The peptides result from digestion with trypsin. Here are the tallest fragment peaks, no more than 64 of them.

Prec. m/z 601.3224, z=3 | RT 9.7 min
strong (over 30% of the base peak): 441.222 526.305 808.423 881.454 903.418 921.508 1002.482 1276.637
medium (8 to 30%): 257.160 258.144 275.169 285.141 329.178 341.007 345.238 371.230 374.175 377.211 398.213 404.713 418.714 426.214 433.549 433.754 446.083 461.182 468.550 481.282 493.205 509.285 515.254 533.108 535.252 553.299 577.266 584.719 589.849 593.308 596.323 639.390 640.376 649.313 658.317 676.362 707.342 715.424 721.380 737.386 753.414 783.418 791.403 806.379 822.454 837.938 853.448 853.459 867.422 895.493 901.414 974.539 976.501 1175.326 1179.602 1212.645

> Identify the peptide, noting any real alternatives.
KLFHPEEISSM[+15.9949]VLQK
Confidence: near certain, 99%
Lower-ranked matches: none close

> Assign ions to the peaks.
{"808.423": "y7", "526.305": "b4", "1276.637": "y11", "441.222": "b7 2+", "921.508": "y8", "881.454": "b7", "976.501": "b8-H2O", "853.448": "a7", "493.205": "int HPEE", "721.380": "y6", "707.342": "y12 2+", "649.313": "b11-H2O 2+", "258.144": "y2-NH3", "509.285": "b4-NH3", "791.403": "y7-NH3", "275.169": "y2", "1212.645": "y11-CH4SO", "658.317": "b11 2+", "257.160": "y2-H2O", "1179.602": "y10", "371.230": "y3-NH3", "404.713": "y7 2+"}

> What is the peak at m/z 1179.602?
The peak at m/z 1179.602 is y10: the last 10 residues (EEISSMVLQK), charge 1+.

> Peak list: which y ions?
y2, y6, y7, y8, y10, y11 and y12.

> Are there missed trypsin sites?
The chain stayed uncut after K1, which makes 1.